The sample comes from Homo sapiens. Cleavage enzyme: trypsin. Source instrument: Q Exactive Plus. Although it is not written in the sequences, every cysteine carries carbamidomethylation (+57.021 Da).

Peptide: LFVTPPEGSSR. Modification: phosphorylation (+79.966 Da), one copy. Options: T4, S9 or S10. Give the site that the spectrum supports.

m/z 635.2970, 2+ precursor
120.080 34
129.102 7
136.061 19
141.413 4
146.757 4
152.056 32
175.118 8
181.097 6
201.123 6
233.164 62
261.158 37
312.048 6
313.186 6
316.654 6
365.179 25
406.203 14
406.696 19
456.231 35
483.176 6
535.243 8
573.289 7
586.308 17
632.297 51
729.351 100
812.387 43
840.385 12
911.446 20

Take y7^2+ at 365.179, y6 at 632.297 and y7 at 729.351: this evidence fits T4 and not S9. Evidence: y7^2+ at 365.179, y6 at 632.297 and y7 at 729.351. Fits T4. Does not fit S10. The peptide is LFVT[Phospho]PPEGSSR, with the modification on T4.

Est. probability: 0.99
Fragment assignments: 120.08 [imm F]; 175.12 [y1]; 233.16 [a2]; 261.16 [b2]; 316.65 [y6^2+]; 365.18 [y7^2+]; 406.20 [y4]; 406.70 [y8-H3PO4^2+]; 456.23 [y9-H3PO4^2+]; 535.24 [y5]; 586.31 [precursor-H3PO4^2+]; 632.30 [y6]; 729.35 [y7]; 812.39 [y8-H3PO4]; 911.45 [y9-H3PO4]